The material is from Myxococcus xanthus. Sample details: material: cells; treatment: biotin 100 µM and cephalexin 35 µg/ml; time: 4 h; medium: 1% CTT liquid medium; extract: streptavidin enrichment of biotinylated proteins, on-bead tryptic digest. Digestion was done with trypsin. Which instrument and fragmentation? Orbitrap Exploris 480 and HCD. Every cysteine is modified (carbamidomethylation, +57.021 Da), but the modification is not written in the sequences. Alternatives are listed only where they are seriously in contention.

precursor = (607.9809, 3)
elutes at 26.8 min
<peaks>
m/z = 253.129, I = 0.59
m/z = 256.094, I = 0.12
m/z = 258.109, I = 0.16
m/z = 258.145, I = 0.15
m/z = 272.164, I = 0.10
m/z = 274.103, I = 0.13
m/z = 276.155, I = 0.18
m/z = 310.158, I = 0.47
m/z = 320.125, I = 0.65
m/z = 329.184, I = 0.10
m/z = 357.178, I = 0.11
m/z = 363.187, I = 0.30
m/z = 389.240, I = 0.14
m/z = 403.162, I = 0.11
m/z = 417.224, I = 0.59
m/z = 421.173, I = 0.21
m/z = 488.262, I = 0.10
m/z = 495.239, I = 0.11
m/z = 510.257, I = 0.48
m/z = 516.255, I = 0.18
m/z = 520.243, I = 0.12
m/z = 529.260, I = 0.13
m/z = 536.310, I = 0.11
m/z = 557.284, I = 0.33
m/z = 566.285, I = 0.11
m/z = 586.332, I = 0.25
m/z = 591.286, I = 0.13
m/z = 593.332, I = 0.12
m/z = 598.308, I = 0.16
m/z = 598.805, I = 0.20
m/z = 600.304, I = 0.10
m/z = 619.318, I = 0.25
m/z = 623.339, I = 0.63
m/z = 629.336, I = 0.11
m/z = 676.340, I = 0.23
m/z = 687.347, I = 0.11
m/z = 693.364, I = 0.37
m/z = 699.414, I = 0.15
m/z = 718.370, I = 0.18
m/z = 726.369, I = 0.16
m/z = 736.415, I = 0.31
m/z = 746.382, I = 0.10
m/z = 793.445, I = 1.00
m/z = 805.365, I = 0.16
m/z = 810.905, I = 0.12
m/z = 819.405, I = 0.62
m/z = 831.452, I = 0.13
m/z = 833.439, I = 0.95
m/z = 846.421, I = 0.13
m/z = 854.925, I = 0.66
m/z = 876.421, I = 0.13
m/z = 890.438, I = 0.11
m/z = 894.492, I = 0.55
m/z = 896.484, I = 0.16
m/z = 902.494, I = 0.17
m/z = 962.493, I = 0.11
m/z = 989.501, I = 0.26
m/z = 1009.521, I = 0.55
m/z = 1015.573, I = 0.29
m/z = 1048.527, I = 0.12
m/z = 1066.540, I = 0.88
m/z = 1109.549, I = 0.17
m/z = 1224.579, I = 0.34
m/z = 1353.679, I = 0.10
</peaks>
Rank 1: IAGEVKDFEPEAFIEK
Conf.: 99%
PTMs: none | Formula: C84H128N18O27 | Theoretical neutral mass: 1820.9196 Da | Precursor error: +0.7 ppm | Intensity explained: 30% | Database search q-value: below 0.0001
Fragment assignments:
  833.439 y7
  854.925 y15 2+
  819.405 y14 2+
  417.224 y7 2+
  1224.579 y10
  989.501 b9
  276.155 y2
  718.370 y6-H2O
  1109.549 y9
  726.369 y12 2+
  258.109 internal AGE
  258.145 y2-H2O
  389.240 y3
  846.421 y15-NH3 2+
  520.243 internal KDFE
  357.178 internal AGEV
  536.310 y4
  962.493 y8
Likely co-fragmented peptide: FGDTGLLFDTK, 2+, precursor 607.31. Ions: b3 320.125, y3 363.187, b4 421.173, y4 510.257, y5 623.339, y7 793.445, y8 894.492, y9 1009.521, y10 1066.540